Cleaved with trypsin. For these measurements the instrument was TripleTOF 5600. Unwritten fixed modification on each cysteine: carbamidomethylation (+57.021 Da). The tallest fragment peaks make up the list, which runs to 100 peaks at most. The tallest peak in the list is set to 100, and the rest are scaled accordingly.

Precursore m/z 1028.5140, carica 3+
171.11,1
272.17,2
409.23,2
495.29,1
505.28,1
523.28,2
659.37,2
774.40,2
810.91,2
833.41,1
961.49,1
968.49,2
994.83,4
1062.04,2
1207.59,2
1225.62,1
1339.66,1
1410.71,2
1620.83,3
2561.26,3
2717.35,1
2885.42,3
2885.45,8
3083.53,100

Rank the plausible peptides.
TPPAGVFYQGWSATPIANGSLGHDIHHPR (confident)

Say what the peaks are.
a2 (171.11); y2 (272.17); y3 (409.23); a6 (495.29); b6-18 (505.28); b6 (523.28); y5 (659.37); y6 (774.40); y15^2+ (810.91); b8 (833.41); b9 (961.49); y8 (968.49); y28^3+ (994.83); y20^2+ (1062.04); y22^2+ (1207.59); y11 (1225.62); y12 (1339.66); y13 (1410.71); y15 (1620.83); y23 (2561.26); y25 (2717.35); y27 (2885.42); precursor (3083.53)